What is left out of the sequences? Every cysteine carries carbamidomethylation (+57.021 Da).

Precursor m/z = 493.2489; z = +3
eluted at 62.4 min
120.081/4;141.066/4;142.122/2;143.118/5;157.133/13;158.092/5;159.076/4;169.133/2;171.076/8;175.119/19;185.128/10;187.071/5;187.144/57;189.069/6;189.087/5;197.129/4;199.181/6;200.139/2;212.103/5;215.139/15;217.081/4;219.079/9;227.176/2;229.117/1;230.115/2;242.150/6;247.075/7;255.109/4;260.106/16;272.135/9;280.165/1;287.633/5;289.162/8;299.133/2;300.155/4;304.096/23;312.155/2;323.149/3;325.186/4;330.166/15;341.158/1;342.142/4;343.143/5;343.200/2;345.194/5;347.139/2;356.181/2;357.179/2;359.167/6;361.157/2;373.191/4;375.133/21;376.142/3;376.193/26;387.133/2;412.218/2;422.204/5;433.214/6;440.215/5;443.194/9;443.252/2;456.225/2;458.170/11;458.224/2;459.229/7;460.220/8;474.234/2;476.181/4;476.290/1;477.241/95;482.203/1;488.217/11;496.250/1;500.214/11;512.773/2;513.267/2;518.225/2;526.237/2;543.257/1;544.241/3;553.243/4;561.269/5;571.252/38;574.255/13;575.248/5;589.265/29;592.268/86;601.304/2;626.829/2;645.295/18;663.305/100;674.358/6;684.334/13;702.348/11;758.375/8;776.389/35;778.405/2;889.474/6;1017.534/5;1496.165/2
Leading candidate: TLDMGAILADTSNR [99%]
Modified residues: none
Molecular formula: C60H104N18O23S
Theoretical neutral mass: 1476.7242 Da
Error: +0.4 ppm
Matched intensity: 84%
Cleavages seen: 12 of 13
From protein: ATPase BagB (bagB, I6Y498)
Protein positions: 7-20
Organism: Mycobacterium tuberculosis
Precursor neutral mass: 1476.725 Da
Ions assigned: y1 at 175.119; y2 at 289.162; y3 at 376.193; y4 at 477.241; y5 at 592.268; y6 at 663.305; y7 at 776.389; y8 at 889.474; y10 at 1017.534; b2 at 215.139; b3 at 330.166; b5 at 518.225; b6 at 589.265; b7 at 702.348; y1-NH3 at 158.092; y2-NH3 at 272.135; y3-NH3 at 359.167; y4-H2O at 459.229; y5-H2O at 574.255; y5-H2O++ at 287.633; y6-H2O at 645.295; y6-H2O++ at 323.149; y7-H2O at 758.375; b2-H2O at 197.129; b3-H2O at 312.155; b4-H2O at 443.194; b5-H2O at 500.214; b6-H2O at 571.252; b7-H2O at 684.334; a2 at 187.144; a6 at 561.269; a7 at 674.358; internal-AI-CO at 157.133; internal-AD-CO at 159.076; internal-TS-H2O at 171.076; internal-AI at 185.128; internal-AD at 187.071; internal-MG at 189.069; internal-TS at 189.087; internal-IL-CO at 199.181; internal-DT at 217.081; internal-DM-CO at 219.079; internal-IL at 227.176; internal-LD at 229.117; internal-GAI at 242.150; internal-DM at 247.075; internal-MGA at 260.106; internal-LAD at 300.155; internal-DMG at 304.096; internal-MGAI at 373.191; internal-DMGA at 375.133; internal-DMGA isotope at 376.142

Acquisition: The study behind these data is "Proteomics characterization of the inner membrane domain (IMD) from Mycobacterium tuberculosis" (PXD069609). Sample source (organism): Mycobacterium tuberculosis TBR27. Conditions of this sample: material: inner membrane domain fraction; medium: Middlebrook 7H9 with OADC. Proteins were subjected to digestion with trypsin. The peptides were measured on Q Exactive.